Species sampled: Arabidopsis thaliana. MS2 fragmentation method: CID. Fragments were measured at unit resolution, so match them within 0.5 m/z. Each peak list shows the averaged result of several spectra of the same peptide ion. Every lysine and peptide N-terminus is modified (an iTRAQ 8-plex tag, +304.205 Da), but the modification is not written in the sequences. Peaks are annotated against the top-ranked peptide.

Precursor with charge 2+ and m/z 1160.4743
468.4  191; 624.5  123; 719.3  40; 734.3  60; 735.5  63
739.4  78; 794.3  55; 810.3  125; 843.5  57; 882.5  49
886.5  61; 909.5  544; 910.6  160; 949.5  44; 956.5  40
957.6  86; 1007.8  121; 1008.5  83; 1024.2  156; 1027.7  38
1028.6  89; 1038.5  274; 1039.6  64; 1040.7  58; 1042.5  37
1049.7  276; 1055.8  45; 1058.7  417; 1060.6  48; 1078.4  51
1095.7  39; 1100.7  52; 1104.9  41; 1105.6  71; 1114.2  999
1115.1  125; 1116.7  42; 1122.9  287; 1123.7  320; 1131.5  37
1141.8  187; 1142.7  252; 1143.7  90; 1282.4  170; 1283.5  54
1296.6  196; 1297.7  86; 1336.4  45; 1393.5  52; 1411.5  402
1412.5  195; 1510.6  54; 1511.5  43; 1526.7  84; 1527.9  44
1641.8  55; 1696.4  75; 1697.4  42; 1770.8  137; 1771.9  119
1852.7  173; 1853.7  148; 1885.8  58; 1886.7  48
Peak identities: 794.3 y7, 1024.2 y9, 1282.4 y11, 1411.5 y12, 1510.6 y13, 1696.4 y15, 1852.7 y17, 468.4 b1, 624.5 b3, 739.4 b4, 810.3 b5, 1038.5 b7, 1296.6 b9, 1526.7 b11, 1641.8 b12, 1770.8 b13, 1885.8 b14, 909.5 b6 or y8, 1039.6 b7 13C, 1283.5 y11 13C, 1297.7 b9 13C, 1412.5 y12 13C, 1511.5 y13 13C, 1527.9 b11 13C, 1697.4 y15 13C, 1771.9 b13 13C, 1853.7 y17 13C, 1886.7 b14 13C
Sequence: YGVDAVEEEDDDEDETEG
Certainty: 0.99
Also possible: none
Modified residues: only the fixed ones
Theoretical neutral mass: 2318.9341 Da
Cleavages seen: 11 of 17
Protein match: Large ribosomal subunit protein uL4c (RPL4, O50061)
Species: Arabidopsis thaliana